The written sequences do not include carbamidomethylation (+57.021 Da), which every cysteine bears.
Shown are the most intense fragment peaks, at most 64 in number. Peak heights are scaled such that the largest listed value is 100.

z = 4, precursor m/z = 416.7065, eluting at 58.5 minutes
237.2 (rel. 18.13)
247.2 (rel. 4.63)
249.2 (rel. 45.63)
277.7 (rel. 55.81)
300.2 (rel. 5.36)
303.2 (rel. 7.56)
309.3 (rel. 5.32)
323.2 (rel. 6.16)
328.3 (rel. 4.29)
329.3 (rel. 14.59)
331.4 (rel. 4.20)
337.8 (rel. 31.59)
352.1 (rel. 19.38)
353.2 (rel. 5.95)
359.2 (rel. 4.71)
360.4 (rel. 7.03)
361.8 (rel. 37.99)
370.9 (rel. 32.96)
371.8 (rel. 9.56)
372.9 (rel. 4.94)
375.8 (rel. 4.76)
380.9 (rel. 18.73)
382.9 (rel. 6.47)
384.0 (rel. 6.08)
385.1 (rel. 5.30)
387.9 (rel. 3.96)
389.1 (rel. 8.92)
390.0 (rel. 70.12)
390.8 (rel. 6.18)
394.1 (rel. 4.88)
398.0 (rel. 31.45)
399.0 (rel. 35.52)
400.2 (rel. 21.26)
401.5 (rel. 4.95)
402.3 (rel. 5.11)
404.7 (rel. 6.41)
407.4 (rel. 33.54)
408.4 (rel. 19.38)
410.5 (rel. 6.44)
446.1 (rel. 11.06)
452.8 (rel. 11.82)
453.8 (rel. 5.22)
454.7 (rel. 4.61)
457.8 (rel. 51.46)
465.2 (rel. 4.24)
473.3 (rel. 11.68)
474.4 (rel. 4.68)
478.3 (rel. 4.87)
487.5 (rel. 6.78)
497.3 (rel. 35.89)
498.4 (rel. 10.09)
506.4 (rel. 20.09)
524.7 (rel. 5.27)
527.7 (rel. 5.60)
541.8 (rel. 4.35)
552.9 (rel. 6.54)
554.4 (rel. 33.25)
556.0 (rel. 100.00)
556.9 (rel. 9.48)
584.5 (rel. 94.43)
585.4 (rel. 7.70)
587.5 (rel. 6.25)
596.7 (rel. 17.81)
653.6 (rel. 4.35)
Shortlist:
  GHHGDQGAPGPVGPAGPR: 0.99
PTMs: none; Molecular formula: C70H106N26O22; Error: -0.4 ppm; Bond coverage: 7 of 17; Protein match: Alpha2 chain of type I collagen (COL1A2, A0A1S7J1Y9); Location: 1036-1053; Taxon: Sus scrofa; Neutral mass: 1662.797 Da; Peptide ends: one end was not made by the enzyme; Residues the ladder does not order: G1-G4, D5-A8, P9-G10, P14-A15, G16-R18
Peak labels: 249.2 y5++; 277.7 y6++; 329.3 y3+; 380.9 b8++; 389.1 b4+; 446.1 b15+++; 452.8 y10++; 457.8 b10++; 497.3 y5+; 498.4 y5+ M+1; 506.4 b11++; 554.4 y6+; 556.0 b12++; 584.5 b13++

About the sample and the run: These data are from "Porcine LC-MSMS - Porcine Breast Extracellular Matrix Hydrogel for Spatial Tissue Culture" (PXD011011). Biological source: Sus scrofa domesticus. Conditions of this sample: material: decellularized breast fatty tissue extracellular matrix. Digestion of the proteins employed trypsin. Acquired on LTQ Orbitrap Elite. Low-resolution MS/MS; allow 0.5 m/z on fragment masses.